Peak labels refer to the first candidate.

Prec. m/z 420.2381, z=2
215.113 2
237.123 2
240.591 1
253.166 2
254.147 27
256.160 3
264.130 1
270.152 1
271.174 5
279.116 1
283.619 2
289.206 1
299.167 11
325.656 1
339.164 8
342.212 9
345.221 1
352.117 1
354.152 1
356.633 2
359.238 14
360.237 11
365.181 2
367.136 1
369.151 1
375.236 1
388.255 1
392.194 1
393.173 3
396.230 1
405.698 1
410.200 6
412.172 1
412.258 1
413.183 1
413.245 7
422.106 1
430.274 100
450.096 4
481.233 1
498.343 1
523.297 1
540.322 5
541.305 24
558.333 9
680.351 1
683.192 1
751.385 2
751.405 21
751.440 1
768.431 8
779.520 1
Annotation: 359.24 y(3) +ALR, 430.27 y(4) +A, 558.33 y(5) +Q, 768.43 y(7) +D[-18.0106]L, 410.20 b(4), 481.23 b(5) +A, 271.17 y(2)-NH3, 342.21 y(3)-NH3, 413.25 y(4)-NH3, 541.31 y(5)-NH3, 751.41 y(7)-NH3, 264.13 b(3)-H2O, 392.19 b(4)-H2O, 393.17 b(4)-NH3, 254.15 a(3), 339.16 int. D[-18.0106]LQ
First choice: AD[-18.0106]LQAALR
Confidence: highly likely, 90%
PTMs: dehydration on D2
Molecular formula: C36H62N12O11
Calculated monoisotopic mass: 838.4661 Da
Share of listed intensity explained: 76%
Bonds covered: 4 of 7
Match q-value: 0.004
Source protein: Trigger factor (tig, B8GX17)
Position in protein: 405-412
Measured neutral mass: 838.462 Da
Order not fixed by the main ion series: D2-L3, A6-R8

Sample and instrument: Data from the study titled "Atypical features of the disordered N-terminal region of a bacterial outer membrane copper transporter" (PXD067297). Sample organism: Caulobacter vibrioides NA1000. The peptides result from digestion with trypsin. The instrument used was timsTOF Pro.